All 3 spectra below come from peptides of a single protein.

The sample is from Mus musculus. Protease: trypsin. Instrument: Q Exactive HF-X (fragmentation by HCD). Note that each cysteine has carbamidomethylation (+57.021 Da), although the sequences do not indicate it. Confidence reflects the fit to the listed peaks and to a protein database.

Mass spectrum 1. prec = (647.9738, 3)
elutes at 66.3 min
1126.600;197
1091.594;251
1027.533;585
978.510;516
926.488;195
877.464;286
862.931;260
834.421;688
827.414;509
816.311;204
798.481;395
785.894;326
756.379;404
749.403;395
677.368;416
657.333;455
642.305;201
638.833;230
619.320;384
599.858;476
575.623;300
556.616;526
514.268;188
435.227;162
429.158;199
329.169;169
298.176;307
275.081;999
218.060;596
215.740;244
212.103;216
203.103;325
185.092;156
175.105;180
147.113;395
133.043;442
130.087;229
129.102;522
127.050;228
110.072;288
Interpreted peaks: y1 +K (147.113), y5 (619.320), y6 +H (756.379), y7 +A (827.414), y8 +V (926.488), y9 +T (1027.533), y9^2 (514.268), y10 +V (1126.600), y13^2 +GGL (677.368), y15^2 +GC (785.894), y16^2 +P (834.421), y16^3 (556.616), y17^2 +G (862.931), y17^3 (575.623), b2 +CG (218.060), b3 +G (275.081), b5 +PG (429.158), b9 (816.311), y1-18 (129.102), y1-17 (130.087), a1 (133.043), internal GGP (212.103), imm. H (110.072)
What it could be: {"CGGPGCGGLVTVAHSAWQK": "99%"}
Looks chimeric with: TTLTQSVSESLK (2+, m/z 647.35): b2 (203.103), y7 (749.403), y8 (877.464), y9 (978.510), y10 (1091.594)

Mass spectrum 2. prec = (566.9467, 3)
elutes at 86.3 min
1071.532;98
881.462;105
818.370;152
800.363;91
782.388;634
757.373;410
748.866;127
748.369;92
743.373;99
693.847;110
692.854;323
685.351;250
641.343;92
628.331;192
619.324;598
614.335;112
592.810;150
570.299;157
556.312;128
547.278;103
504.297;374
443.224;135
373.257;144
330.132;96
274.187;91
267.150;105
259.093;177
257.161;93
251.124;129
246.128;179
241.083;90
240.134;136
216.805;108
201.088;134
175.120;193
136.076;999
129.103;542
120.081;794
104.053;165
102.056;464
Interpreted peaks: y1 +R (175.120), y2 +V (274.187), y3 +V (373.257), y4 +M (504.297), y5 +D (619.324), y6 +Y (782.388), y7 +V (881.462), b6 (818.370), y2-17 (257.161), b2-18 (240.134), b6-18 (800.363), a1 (102.056), imm. M (104.053), imm. Y (136.076)
What it could be: {"EKYYYAVYDMVVR": "99%"}

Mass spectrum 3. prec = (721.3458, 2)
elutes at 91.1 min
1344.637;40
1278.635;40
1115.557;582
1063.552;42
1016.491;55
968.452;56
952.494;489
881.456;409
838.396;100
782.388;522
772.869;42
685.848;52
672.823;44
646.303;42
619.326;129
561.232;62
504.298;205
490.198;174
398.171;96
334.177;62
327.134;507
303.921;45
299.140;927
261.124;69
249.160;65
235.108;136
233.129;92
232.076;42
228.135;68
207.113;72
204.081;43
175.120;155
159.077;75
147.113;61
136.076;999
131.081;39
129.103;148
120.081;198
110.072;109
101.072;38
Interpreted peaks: y1 +R (175.120), y4 +MVV (504.298), y5 +D (619.326), y6 +Y (782.388), y7 +V (881.456), y8 +A (952.494), y9 +Y (1115.557), b2 +YY (327.134), b3 +Y (490.198), b4 +A (561.232), a2 (299.140), internal YA-28 (207.113), internal YA (235.108), internal YAV (334.177), internal YYA (398.171), imm. Y (136.076)
What it could be: {"YYYAVYDMVVR": "99%"}

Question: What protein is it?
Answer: Laminin subunit beta-1 (Lamb1, P02469).